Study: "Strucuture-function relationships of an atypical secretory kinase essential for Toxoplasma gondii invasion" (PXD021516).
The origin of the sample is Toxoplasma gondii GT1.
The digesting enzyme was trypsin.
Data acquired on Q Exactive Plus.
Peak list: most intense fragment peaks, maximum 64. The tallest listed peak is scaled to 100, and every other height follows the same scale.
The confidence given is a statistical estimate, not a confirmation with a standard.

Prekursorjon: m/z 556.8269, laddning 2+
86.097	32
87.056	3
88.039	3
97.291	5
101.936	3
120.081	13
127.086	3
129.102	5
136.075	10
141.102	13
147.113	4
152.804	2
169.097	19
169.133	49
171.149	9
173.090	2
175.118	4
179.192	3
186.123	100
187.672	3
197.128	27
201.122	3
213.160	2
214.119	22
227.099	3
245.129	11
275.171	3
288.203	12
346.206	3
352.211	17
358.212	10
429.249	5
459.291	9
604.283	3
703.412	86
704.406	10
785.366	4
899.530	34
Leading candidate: NVPVPFLAQK (99%)
Modified residues: none
Cleavages seen: 6 of 9
Protein: Cell division protein CDC48CY (TGGT1_273090, A0A125YX44)
Protein positions: 675-684
Fragment ions: imm(L/I) (86.097), a1 (87.056), imm(F) (120.081), y1-H2O (129.102), y1 (147.113), int(VP-CO) (169.133), a2 (186.123), int(VP) (197.128), b2 (214.119), int(PF) (245.129), y2 (275.171), y3 (346.206), y6(2+) (352.211), int(PFL) (358.212), int(PFLA) (429.249), y4 (459.291), y6 (703.412), y8 (899.530)